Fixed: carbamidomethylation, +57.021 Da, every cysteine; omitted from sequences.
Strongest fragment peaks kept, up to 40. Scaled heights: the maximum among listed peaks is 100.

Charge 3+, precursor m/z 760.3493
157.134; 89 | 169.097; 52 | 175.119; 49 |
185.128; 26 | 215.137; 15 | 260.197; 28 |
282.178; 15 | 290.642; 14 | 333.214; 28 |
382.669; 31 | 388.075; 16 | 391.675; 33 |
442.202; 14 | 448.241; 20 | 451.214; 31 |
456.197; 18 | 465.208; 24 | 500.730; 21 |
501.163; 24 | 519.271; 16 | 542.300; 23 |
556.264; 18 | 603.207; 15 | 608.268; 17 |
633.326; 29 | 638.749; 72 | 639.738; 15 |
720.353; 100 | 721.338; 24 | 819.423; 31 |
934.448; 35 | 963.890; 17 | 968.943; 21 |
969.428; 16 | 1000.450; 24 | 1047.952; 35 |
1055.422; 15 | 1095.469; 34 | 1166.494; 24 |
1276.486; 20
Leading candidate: ALPASQ[Deamidated]SHSSFACDVSNADSVK
Conf.: doubtful, 25%
Competing matches: none
Observed mass: 2278.026 Da
Peak annotations:
333.214 → y3
448.241 → y4
519.271 → y5
633.326 → y6
720.353 → y7
819.423 → y8
934.448 → y9
1047.952 → y20^2
185.128 → b2
282.178 → b3
157.134 → a2

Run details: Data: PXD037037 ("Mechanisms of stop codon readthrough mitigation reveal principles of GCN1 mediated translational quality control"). Species in the dataset: Caenorhabditis elegans and Homo sapiens. The digesting enzyme was trypsin. MS2 spectra: HCD, acquired on Q Exactive HF.